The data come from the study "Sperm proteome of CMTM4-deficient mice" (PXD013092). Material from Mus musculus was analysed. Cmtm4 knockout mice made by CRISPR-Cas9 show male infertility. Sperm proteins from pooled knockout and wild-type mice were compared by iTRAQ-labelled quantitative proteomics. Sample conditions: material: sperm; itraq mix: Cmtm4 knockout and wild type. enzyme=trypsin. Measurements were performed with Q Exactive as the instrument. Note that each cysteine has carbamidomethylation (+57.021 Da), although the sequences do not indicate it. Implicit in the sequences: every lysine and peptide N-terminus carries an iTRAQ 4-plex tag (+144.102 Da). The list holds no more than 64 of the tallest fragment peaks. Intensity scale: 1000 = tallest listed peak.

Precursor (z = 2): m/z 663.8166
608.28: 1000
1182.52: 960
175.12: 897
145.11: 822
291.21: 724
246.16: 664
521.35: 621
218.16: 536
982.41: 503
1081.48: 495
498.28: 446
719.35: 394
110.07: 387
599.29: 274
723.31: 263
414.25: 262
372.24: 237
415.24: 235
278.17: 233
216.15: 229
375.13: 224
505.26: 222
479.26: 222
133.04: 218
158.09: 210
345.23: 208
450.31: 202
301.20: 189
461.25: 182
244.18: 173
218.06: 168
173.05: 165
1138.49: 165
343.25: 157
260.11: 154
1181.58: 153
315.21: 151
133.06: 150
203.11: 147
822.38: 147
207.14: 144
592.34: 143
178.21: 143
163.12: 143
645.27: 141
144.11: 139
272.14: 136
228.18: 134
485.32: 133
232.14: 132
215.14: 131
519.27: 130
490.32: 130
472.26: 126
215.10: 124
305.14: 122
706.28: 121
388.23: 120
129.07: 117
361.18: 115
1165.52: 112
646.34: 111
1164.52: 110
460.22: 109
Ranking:
- TVCVDMSTNR | very high
Mods: only the fixed ones | Error: -0.2 ppm | Matched intensity: 43% | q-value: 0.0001 | Protein: Serine/threonine-protein kinase A-Raf (Araf, P04627) | Position in protein: 142-151 | Organism: Mus musculus | Order not shown by the fragments: M6-N9
Fragment ions: 133.04 -> immonium C(cam); 145.11 -> whole tag; 158.09 -> y1-NH3; 175.12 -> y1; 218.16 -> a1; 246.16 -> b1; 272.14 -> y2-NH3; 345.23 -> b2; 375.13 -> internal-CVD; 460.22 -> y4-NH3; 505.26 -> b3; 608.28 -> y5; 706.28 -> y6-NH3; 719.35 -> b5; 723.31 -> y6; 822.38 -> y7; 982.41 -> y8; 1081.48 -> y9